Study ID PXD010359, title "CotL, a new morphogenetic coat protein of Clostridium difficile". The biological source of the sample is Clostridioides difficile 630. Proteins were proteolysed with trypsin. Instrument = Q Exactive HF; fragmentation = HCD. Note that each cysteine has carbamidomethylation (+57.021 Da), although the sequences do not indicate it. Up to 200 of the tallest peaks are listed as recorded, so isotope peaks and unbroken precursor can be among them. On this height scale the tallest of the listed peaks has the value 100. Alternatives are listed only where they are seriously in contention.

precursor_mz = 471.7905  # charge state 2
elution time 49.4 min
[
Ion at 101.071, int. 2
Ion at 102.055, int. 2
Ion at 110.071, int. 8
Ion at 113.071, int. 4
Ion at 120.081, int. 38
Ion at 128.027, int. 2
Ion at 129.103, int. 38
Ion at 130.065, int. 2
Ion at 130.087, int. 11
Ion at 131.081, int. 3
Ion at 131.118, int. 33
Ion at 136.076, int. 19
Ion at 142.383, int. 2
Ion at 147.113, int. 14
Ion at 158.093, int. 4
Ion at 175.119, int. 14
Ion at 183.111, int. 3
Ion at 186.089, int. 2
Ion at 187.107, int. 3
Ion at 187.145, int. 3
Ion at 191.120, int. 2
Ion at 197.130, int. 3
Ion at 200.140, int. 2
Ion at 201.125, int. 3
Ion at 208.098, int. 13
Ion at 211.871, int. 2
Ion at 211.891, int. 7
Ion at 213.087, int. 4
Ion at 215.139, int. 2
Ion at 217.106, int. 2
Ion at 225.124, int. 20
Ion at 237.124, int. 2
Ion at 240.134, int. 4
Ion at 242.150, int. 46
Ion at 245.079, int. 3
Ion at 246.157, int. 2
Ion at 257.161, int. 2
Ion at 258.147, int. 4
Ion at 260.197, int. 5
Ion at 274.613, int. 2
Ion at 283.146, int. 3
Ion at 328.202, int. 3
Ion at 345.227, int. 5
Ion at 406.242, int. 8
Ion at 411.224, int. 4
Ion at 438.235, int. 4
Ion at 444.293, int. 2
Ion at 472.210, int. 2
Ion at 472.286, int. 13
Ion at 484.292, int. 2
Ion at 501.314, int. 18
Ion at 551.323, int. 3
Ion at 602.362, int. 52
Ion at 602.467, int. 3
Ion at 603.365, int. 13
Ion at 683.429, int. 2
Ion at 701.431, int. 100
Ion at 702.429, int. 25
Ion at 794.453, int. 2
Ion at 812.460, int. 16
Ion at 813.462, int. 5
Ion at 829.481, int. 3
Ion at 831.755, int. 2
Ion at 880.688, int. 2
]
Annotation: y1 +R 175.119 | y3 +GL 345.227 | y4 +V 444.293 | y5 +G 501.314 | y6 +T 602.362 | y7 +V 701.431 | b2 +LQ 242.150 | y1-NH3 158.093 | y3-NH3 328.202 | y5-NH3 484.292 | y8-NH3 812.460 | y8-H2O^2 406.242 | b2-NH3 225.124 | internal VT-H2O 183.111 | internal VT 201.125 | internal VTG-H2O 240.134 | internal VTG 258.147 | Q immonium 101.071 | y6 iso1 603.365 | y7 iso1 702.429 | y8-NH3 iso1 813.462
ID: LQVTGVGLR [near certain]
PTMs: none | Formula: C41H75N13O12 | Precursor mass error: +0.7 ppm | Bond coverage: 6 of 8 | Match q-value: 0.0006 | Observed mass: 941.566 Da | Residues whose order the peaks leave open: L1-Q2, G7-L8